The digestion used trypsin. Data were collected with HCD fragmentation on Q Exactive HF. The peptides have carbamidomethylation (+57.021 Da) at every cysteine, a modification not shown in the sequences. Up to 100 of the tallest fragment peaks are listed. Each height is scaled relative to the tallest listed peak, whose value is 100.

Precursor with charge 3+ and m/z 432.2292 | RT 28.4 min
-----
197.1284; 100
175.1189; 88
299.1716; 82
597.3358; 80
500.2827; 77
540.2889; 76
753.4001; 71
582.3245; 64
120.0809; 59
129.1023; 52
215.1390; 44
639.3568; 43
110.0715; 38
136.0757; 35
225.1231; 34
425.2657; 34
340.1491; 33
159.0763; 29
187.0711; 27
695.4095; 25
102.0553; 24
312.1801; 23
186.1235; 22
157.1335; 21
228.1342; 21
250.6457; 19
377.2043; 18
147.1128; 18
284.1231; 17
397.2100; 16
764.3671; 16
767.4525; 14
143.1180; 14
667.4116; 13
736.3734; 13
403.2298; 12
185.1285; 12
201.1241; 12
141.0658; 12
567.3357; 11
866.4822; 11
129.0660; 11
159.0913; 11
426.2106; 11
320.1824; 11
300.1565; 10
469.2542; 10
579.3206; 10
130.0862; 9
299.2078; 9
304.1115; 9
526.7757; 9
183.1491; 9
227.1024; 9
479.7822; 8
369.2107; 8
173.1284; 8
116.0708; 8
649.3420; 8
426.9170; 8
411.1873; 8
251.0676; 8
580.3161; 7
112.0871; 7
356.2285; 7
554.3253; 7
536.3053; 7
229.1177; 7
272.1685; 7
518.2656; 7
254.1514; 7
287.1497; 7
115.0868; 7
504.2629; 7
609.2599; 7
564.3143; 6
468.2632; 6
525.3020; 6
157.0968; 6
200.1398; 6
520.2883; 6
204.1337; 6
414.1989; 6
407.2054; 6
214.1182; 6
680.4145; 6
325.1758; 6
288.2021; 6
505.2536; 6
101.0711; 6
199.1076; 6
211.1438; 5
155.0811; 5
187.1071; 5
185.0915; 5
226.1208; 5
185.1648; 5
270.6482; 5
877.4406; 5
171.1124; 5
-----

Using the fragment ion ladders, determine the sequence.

The precursor has m/z 432.2292 and charge 3+, which gives a neutral mass of 1293.666 Da.

y series, reading in from the C-terminus, initial value water plus a proton (19.018):
y1 175.1189: +156.1011 = R
y2 312.1801: +137.0612 = H
y3 425.2657: +113.0856 = L/I
y4 540.2889: +115.0232 = D
y5 639.3568: +99.0679 = V
y6 753.4001: +114.0433 = N
y7 866.4822: +113.0821 = L/I
Gap between the last y ion and the whole peptide (MH+): 428.19 = residues left unassigned

Partial sequence: {428.19}LNVDLHR. Each L may be isoleucine.

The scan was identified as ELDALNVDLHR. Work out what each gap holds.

Gap 428.19 -> ELDA (428.191)
Total: 1293.668 Da calculated, 1293.666 Da from the precursor.

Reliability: secure, 99%
Matched peaks:
175.1189 → y(1)
299.1716 → int ALN
540.2889 → y(4)
753.4001 → y(6)
215.1390 → a(2)
639.3568 → y(5)
110.0715 → immonium H
225.1231 → b(2)-18
425.2657 → y(3)
340.1491 → b(3)-18
102.0553 → a(1)
312.1801 → y(2)
377.2043 → y(6)^2
736.3734 → y(6)-17
866.4822 → y(7)
320.1824 → y(5)^2
300.1565 → int LDA
526.7757 → y(9)^2
411.1873 → b(4)-18
112.0871 → immonium R-17
518.2656 → y(9)-17^2
414.1989 → int DALN
270.6482 → y(4)^2
Probably co-isolated: KGLPEGIPPLDR (3+), giving b(2) 186.1235, b(3) 299.2078, y(3) 403.2298, y(4) 500.2827, b(5) 525.3020, b(6) 582.3245, y(5) 597.3358, b(7) 695.4095